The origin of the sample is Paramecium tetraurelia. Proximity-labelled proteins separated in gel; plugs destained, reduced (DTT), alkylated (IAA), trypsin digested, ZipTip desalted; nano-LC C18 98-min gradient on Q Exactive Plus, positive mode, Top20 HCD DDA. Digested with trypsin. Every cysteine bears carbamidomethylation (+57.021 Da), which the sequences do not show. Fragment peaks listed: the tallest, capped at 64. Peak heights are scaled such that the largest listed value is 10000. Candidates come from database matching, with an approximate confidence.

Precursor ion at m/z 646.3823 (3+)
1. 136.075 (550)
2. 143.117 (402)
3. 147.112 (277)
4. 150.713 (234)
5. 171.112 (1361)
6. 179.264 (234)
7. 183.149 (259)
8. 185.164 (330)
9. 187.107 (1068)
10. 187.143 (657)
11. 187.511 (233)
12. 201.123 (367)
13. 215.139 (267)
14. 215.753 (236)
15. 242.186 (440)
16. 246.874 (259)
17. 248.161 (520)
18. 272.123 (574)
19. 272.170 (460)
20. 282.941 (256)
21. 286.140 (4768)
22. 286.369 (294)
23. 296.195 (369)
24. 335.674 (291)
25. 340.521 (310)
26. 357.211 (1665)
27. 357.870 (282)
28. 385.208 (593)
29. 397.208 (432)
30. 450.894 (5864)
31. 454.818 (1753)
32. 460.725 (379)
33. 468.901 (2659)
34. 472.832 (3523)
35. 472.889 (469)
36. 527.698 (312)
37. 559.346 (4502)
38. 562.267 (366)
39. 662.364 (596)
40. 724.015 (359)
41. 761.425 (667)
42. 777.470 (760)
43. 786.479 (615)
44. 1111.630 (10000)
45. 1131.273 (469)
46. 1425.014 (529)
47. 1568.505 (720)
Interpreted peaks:
- y1 +K, 147.112
- y2 +T, 248.161
- y5 +PTL, 559.346
- y7 +QV, 786.479
- y10 +PLD, 1111.630
- b2 +LG, 171.112
- b3 +D, 286.140
- b4 +V, 385.208
- a2, 143.117
- a4, 357.211
- int. TI-CO, 187.143
- int. VT, 201.123
- int. TI, 215.139
- int. IK, 242.186
- int. GDV, 272.123
Possible sequences: {"LGDVVTIKPLDQVPTLTK": "90%"}
PTMs: none | Elemental formula: C88H153N21O27 | Calculated monoisotopic mass: 1936.1245 Da | Share of listed intensity explained: 51% | Bond coverage: 8 of 17 | Observed mass: 1936.125 Da | Residues the ladder does not order: L1-G2, V5-K8, P9-D11, Q12-V13, P14-L16